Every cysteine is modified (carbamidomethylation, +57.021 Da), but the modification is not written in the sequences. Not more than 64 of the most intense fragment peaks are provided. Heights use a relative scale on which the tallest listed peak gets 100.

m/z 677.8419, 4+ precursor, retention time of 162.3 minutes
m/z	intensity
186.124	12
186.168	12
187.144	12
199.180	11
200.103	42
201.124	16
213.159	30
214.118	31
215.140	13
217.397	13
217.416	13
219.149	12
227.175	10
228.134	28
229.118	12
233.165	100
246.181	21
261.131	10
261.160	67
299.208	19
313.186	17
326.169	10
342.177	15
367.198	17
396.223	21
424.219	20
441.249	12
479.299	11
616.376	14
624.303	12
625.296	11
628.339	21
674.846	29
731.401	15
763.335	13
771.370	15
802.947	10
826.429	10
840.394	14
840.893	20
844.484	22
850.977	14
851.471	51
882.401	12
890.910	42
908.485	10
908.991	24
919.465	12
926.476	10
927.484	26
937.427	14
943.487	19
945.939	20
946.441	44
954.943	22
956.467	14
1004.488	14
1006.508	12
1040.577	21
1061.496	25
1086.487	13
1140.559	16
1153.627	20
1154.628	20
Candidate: LFVGGLNVQTTDDGLRNHFEQYGK - 90%
Formula: C120H182N34O38; Calculated mass: 2707.3354 Da; Precursor mass error: +1.1 ppm; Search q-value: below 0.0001; Species: Danio rerio; Observed mass: 2707.338 Da
Peak annotations: {"y2-H2O": 186.124, "internal VGG": 214.118, "internal GGL": 228.134, "a2": 233.165, "b2": 261.160, "internal NVQ": 342.177, "y3": 367.198, "y5": 624.303, "y11^2+": 674.846, "y6": 771.370, "y14^2+": 840.394, "y14^2+ isotope": 840.893, "y15-NH3^2+": 882.401, "y15^2+": 890.910, "y16-H2O^2+": 945.939, "y16-NH3^2+": 946.441, "y16^2+": 954.943, "y17^2+": 1004.488, "y18^2+": 1061.496}

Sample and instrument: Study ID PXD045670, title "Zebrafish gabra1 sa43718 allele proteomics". Source species: Danio rerio. Experimental condition: material: whole brain homogenate. Digestion of the proteins employed trypsin. Instrument = Q Exactive.